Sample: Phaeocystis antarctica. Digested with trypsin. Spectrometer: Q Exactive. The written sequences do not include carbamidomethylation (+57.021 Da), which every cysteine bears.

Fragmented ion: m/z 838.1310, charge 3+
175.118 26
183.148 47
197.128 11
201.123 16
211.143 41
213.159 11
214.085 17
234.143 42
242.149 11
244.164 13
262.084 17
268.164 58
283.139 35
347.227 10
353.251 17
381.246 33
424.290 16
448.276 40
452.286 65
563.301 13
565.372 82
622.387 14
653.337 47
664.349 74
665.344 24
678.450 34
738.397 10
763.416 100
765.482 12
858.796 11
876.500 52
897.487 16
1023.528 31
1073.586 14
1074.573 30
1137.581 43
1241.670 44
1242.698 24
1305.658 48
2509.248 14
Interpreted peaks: {"y2 +SK": 234.143, "y3 +L": 347.227, "y4 +T": 448.276, "y5 +D": 563.301, "y6 +T": 664.349, "y7 +V": 763.416, "y8 +I": 876.500, "y9 +M(ox)": 1023.528, "y10 +N": 1137.581, "y12 +PA": 1305.658, "y12++": 653.337, "b3 +AVP": 268.164, "b4 +L": 381.246, "b7 +GLA": 622.387, "y12-CH4SO": 1241.670, "a4": 353.251, "PL-CO internal": 183.148, "VP internal": 197.128, "LS internal": 201.123, "PL internal": 211.143, "IV internal": 213.159, "GLA internal": 242.149, "NM(ox) internal": 262.084, "NPA internal": 283.139, "PLGLA internal": 452.286, "PLGLAL internal": 565.372}
Match: AVPLGLALLSASNPANM(ox)IVTDTLSK
ID confidence: firm
Formula: C110H190N28O36S | Share of listed intensity explained: 79% | Bonds covered: 13 of 24 | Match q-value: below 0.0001 | Source protein: 26S proteasome non-ATPase regulatory subunit RPN1 C-terminal domain-containing protein (PANT1444_LOCUS9254, A0A7S0HML4) | Protein positions: 62-86 | Organism: Phaeocystis antarctica | Order not fixed by the main ion series: A1-P3, G5-A7, L8-N13, P14-A15, S24-K25